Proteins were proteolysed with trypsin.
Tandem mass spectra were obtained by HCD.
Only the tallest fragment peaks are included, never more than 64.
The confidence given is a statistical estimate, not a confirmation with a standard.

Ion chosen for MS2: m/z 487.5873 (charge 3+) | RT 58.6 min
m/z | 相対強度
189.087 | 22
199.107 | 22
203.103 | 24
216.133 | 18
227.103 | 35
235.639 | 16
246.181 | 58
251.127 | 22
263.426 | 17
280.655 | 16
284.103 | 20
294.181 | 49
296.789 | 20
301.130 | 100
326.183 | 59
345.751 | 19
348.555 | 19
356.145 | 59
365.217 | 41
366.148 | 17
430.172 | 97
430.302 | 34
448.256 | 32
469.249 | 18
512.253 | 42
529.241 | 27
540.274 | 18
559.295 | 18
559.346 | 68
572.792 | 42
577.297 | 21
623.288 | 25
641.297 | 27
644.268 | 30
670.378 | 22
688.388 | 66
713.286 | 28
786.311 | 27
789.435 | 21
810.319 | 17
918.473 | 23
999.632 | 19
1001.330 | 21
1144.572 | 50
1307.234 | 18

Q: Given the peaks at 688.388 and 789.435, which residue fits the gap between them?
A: Gap 101.047: threonine (T), residue mass 101.048.

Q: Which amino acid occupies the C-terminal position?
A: It is lysine (K).

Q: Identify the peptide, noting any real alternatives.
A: TSKPEETEEALVK
How sure: 99%
Next best: none in contention

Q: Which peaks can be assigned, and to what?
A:
ion	m/z
y2 +VK	246.181
y4 +AL	430.302
y5 +E	559.346
y6 +E	688.388
y7 +T	789.435
y8 +E	918.473
y10 +PE	1144.572
y10^2	572.792
b2 +TS	189.087
y6-H2O	670.378
b4-NH3^2	199.107
PEE internal	356.145
Likely interfering peptide: YHEVDSSEM(ox)AFK (3+, m/z 486.88): y2 294.181, b2 301.130, y3 365.217, b3 430.172, y4 512.253, b4 529.241, y5 641.297, b5 644.268